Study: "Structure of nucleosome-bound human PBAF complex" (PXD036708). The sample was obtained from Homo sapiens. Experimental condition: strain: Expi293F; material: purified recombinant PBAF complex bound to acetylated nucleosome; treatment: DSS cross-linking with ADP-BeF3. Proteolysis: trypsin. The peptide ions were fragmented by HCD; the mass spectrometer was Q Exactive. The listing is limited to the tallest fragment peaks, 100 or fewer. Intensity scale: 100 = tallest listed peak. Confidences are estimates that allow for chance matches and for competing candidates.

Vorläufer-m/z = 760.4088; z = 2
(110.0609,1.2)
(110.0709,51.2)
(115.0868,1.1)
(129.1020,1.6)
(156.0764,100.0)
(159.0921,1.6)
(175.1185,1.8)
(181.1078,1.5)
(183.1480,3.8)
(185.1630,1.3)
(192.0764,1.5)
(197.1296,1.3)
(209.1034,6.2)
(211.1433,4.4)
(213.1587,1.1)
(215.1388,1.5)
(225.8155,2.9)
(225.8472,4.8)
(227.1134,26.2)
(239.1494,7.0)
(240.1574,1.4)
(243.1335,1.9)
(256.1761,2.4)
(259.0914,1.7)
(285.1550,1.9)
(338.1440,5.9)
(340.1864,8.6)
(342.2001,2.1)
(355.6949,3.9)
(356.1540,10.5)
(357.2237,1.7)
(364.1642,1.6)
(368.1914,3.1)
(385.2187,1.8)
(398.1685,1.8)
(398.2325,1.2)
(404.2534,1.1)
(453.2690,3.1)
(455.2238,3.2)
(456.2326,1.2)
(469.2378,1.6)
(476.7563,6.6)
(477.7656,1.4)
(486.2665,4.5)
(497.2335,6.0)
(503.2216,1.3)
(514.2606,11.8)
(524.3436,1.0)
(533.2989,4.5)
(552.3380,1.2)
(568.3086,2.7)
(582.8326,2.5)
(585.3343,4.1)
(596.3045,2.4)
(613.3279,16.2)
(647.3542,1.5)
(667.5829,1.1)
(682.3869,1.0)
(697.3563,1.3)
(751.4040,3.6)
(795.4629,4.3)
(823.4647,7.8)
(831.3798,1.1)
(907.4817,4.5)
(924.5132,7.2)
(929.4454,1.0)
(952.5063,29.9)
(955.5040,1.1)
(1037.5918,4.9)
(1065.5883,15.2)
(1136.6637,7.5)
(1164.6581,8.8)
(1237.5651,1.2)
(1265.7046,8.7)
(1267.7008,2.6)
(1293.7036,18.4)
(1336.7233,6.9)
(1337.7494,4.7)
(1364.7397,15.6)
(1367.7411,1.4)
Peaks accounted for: imm. H (110.0709), y1 (156.0764), int(PL-CO) (183.1480), int(LV-CO) (185.1630), int(VP) (197.1296), y2-H2O (209.1034), int(PL) (211.1433), int(LV) (213.1587), int(LE-CO) (215.1388), y2 (227.1134), b2-NH3 (239.1494), int(LE) (243.1335), b2 (256.1761), int(EE) (259.0914), y3-H2O (338.1440), int(PLE) (340.1864), int(ELV) (342.2001), b6(2+) (355.6949), y3 (356.1540), a3 (357.2237), b3-NH3 (368.1914), b3 (385.2187), int(PLEL) (453.2690), y4 (455.2238), b8(2+) (476.7563), a4 (486.2665), b4-NH3 (497.2335), b4 (514.2606), b9(2+) (533.2989), int(PLELV) (552.3380), y5 (568.3086), b10(2+) (582.8326), a5 (585.3343), b5-NH3 (596.3045), b5 (613.3279), b11(2+) (647.3542), y6 (697.3563), p-H2O(2+) (751.4040), b7 (823.4647), y8 (907.4817), a8 (924.5132), b8 (952.5063), a9 (1037.5918), b9 (1065.5883), a10 (1136.6637), b10 (1164.6581), a11 (1265.7046), b11 (1293.7036), b12 (1364.7397)
Possible sequences:
1) VREEVPLELVEAH [99%]
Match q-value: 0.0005; Source protein: SWI/SNF complex subunit SMARCC1 (SMARCC1, Q92922); Precursor neutral mass: 1518.803 Da